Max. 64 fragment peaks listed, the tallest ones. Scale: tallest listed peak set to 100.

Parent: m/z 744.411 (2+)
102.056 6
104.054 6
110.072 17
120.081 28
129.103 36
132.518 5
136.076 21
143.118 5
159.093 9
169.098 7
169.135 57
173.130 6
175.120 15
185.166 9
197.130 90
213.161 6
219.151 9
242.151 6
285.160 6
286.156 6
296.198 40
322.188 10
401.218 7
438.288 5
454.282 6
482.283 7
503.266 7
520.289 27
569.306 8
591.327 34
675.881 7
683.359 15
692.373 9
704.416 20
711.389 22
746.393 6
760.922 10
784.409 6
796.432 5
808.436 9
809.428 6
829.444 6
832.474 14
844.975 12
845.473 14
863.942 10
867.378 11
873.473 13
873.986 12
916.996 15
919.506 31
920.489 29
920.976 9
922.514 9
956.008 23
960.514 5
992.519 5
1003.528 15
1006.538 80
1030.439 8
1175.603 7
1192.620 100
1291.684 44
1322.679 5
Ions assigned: 175.120 [y1+ +R], 520.289 [y4+ +PFT], 591.327 [y5+ +A], 704.416 [y6+ +I], 832.474 [y7+ +Q], 919.506 [y8+ +S], 1006.538 [y9+ +S], 1192.620 [y10+ +W], 1291.684 [y11+ +V], 197.130 [b2+ +PV], 296.198 [b3+ +V], 482.283 [b4+ +W], 569.306 [b5+ +S], 784.409 [b7+ +SQ], 503.266 [y4-NH3+], 1175.603 [y10-NH3+], 169.135 [a2+], 454.282 [a4+], 169.098 [int(AP)], 242.151 [int(QI)], 286.156 [int(VW)], 120.081 [Imm-F], 159.093 [Imm-W]
Peptide: PVVWSSQIAPFTR, 0.99
Modified residues: none; Bond coverage: 9 of 12; From protein: succinate dehydrogenase (DEACI_2530, A0A8S0X5Q6); Species: Acididesulfobacillus acetoxydans; Cleavage: one end was not made by the enzyme; Residues the ladder does not order: P1-V2, P10-T12

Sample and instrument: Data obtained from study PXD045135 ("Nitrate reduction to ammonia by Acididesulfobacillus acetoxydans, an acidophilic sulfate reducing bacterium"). The sample was prepared from Acididesulfobacillus acetoxydans. Experimental condition: strain: DSM 29876; material: cells; medium: anoxic basal medium with glycerol and yeast extract; time: mid-exponential phase; treatment: nitrate as electron acceptor (20 mM nitrate). Protein digestion was performed with trypsin. Which instrument and fragmentation? Orbitrap Exploris 480 and HCD.